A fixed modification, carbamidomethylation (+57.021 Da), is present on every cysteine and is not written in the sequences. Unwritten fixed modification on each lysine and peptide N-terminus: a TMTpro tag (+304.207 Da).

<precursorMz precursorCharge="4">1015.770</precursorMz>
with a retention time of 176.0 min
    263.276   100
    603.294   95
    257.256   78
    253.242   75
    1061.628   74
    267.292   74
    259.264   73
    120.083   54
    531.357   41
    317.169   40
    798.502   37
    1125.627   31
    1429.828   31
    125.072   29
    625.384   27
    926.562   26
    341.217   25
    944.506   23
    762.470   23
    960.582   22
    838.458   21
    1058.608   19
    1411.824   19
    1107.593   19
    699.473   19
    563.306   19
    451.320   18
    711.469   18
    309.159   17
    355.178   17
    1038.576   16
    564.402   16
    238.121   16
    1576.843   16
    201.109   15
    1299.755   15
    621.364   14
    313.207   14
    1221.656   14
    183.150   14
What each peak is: 451.320 -> y1, 625.384 -> y3, 1038.576 -> y7, 1058.608 -> b7, 120.083 -> F immonium
Matches:
* MGPNLQLIEGDAEQLAGMITFTCNLAENVSSK: 0.60
Precursor neutral mass: 4059.051 Da
Probably mixed in: TATALFESPLSATVQDALQSFLK (3+, m/z 1016.24): 564.402 -> y2, 711.469 -> y3, 762.470 -> b5, 798.502 -> y4, 926.562 -> y5

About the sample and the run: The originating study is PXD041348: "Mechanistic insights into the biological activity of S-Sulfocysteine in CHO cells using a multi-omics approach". The biological source of the sample is Cricetulus griseus. Experimental condition: run type: fraction series; strain: CHO-K1 GS; material: cells; extract: tryptic peptides, high pH reversed-phase fraction; fraction: fraction 4. Peptides were generated by digestion with trypsin. Data were collected on timsTOF Pro.